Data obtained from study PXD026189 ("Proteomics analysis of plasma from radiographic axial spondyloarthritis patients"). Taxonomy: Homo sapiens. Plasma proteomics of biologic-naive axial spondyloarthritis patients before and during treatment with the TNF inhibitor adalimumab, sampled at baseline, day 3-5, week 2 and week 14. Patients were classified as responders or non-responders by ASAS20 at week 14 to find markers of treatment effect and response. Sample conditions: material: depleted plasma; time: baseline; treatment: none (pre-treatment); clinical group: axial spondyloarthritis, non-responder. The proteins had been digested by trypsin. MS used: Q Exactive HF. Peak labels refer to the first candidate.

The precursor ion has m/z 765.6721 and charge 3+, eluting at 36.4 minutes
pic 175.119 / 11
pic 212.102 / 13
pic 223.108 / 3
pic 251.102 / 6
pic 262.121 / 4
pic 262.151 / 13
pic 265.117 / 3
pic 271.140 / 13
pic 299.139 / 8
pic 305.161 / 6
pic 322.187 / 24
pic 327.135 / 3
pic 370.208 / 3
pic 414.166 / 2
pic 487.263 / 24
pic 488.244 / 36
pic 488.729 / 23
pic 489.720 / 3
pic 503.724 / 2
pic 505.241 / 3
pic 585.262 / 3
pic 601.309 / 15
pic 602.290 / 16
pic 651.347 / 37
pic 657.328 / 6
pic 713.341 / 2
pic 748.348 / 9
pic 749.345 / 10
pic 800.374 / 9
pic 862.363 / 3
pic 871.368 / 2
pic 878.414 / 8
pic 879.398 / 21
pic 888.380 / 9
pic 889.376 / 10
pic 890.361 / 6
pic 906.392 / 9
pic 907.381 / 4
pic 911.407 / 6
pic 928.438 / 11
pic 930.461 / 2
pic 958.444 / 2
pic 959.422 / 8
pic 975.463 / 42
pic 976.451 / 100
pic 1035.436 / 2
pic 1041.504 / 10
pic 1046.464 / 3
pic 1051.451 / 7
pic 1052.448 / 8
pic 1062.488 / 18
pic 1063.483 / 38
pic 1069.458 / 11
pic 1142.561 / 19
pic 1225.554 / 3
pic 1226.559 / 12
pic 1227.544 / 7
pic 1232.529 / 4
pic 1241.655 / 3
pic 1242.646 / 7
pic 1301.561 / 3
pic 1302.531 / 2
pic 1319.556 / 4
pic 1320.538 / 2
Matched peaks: y1 +R at 175.119 | y2 +S at 262.151 | y4 +PQ(deam) at 488.244 | y5 +N at 602.290 | y7 +NY at 879.398 | y8 +P at 976.451 | y8^2 at 488.729 | y9 +S at 1063.483 | y10 +Y at 1226.559 | b2 +FN at 262.121 | b4 +KN(deam) at 505.241 | b8 at 906.392 | b9 +Y at 1069.458 | b10 +Y at 1232.529 | b11 +S at 1319.556 | y5-NH3 at 585.262 | y7-NH3 at 862.363 | y8-H2O at 958.444 | y8-NH3 at 959.422 | y9-NH3 at 1046.464 | b8-H2O at 888.380 | b8-NH3 at 889.376 | b9-H2O at 1051.451 | b11-NH3 at 1302.531 | internal PN at 212.102 | internal YS-CO at 223.108 | internal YS at 251.102 | internal TY at 265.117 | internal YY-CO at 299.139 | internal YY at 327.135 | internal YYS at 414.166 | b9-H2O+i at 1052.448
Interpretation: FNKN(deam)NEGTYYSPNYNPQ(deam)SR
Match confidence: moderate
Next best: FNKN(deam)NEGTYYSPNYN(deam)PQSR [very low]; FN(deam)KNNEGTYYSPNYNPQ(deam)SR [very low]; FNKNN(deam)EGTYYSPNYNPQ(deam)SR [very low]
Neutral mass: 2293.994 Da